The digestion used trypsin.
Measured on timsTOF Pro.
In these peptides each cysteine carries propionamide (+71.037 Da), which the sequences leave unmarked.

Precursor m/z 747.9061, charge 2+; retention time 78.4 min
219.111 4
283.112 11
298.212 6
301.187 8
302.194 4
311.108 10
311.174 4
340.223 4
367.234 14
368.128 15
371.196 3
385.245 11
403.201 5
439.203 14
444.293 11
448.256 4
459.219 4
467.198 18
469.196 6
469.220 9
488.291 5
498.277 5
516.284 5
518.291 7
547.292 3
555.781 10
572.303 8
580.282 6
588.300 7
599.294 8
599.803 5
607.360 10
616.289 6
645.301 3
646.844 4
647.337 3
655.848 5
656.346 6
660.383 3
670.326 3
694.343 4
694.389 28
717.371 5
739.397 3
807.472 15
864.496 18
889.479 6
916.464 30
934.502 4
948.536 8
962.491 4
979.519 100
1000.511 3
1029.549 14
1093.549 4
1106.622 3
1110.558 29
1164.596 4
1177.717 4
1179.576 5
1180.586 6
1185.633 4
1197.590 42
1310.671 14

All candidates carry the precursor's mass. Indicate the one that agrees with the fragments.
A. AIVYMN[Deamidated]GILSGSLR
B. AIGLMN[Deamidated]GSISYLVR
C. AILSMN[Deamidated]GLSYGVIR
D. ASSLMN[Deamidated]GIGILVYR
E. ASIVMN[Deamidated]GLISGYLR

Answer: C

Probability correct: 0.99
Assignments: 298.212 = b(3); 367.234 = b(4)-H2O; 385.245 = b(4); 444.293 = y(4); 488.291 = a(5); 498.277 = b(5)-H2O; 516.284 = b(5); 555.781 = y(10)++; 599.294 = y(11)++; 607.360 = y(5); 646.844 = y(12)-H2O++; 647.337 = y(12)-NH3++; 655.848 = y(12)++; 656.346 = y(12)++ isotope; 670.326 = b(7)-H2O; 694.389 = y(6); 739.397 = p-NH3++; 807.472 = y(7); 864.496 = y(8); 962.491 = y(9)-NH3; 979.519 = y(9); 1093.549 = y(10)-NH3; 1110.558 = y(10); 1179.576 = y(11)-H2O; 1180.586 = y(11)-NH3; 1197.590 = y(11); 1310.671 = y(12)